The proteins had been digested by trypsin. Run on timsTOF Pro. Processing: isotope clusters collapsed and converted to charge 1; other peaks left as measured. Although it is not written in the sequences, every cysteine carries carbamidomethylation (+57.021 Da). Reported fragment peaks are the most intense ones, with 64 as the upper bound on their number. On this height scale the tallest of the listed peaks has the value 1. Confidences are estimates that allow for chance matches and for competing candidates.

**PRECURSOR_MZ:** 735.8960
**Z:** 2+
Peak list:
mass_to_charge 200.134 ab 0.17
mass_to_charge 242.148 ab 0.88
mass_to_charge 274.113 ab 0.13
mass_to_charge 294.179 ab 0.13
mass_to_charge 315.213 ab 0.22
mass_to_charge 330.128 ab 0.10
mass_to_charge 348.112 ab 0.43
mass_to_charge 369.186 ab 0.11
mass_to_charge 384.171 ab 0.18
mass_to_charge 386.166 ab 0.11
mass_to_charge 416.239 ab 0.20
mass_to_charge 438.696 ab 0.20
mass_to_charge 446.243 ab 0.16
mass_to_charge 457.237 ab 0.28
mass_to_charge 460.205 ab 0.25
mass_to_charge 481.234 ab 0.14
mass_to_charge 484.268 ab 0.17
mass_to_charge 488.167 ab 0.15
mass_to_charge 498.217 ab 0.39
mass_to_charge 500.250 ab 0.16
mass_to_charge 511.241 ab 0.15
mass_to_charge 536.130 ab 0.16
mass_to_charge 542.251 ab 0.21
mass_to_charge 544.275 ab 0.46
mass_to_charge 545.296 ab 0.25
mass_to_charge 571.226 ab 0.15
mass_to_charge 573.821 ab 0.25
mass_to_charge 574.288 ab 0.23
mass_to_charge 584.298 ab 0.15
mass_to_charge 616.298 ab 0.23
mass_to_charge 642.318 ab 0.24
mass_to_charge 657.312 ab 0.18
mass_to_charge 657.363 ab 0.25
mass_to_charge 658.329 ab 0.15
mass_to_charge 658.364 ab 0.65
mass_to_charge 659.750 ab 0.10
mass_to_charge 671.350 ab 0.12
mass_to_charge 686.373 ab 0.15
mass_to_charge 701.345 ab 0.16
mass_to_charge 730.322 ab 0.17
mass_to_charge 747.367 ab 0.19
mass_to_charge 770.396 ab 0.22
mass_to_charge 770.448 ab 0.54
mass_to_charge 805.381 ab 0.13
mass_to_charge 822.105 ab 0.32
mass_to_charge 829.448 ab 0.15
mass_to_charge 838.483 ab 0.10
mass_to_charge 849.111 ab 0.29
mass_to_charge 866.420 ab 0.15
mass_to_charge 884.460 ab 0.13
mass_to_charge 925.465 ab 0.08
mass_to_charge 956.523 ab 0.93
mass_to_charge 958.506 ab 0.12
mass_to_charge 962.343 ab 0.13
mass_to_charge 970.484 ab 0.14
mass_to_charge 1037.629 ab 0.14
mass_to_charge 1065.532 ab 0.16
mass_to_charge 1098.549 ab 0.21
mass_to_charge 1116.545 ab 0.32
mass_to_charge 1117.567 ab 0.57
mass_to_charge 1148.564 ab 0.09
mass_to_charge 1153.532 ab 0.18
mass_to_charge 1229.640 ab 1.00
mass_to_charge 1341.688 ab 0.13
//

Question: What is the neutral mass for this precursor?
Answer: 1469.777 Da, found by subtracting 1.00728 from the m/z and multiplying the difference by 2.

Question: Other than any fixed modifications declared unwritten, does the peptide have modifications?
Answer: No modification to report.

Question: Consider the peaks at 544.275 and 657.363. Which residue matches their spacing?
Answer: Observed 113.088, residue mass 113.084, matched to leucine or isoleucine (L/I).

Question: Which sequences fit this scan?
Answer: IQLCWILSYFK
Estimated probability: 99%

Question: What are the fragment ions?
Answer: b(2) 242.15 | y(2) 294.18 | y(3) 457.24 | y(4) 544.28 | y(5) 657.36 | b(5) 701.35 | y(6) 770.45 | y(7) 956.52 | y(8)-H2O 1098.55 | y(8) 1116.55 | y(9) 1229.64

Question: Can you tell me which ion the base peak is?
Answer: Identity of m/z 1229.640: y(9) - the last 9 residues (LCWILSYFK), charge 1+.

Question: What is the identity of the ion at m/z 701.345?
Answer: The ion observed at m/z 701.345 is b(5). It represents the first 5 residues (IQLCW), charge 1+.

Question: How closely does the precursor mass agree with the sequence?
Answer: The m/z should be 735.8943 in theory, so the error is +2.3 ppm.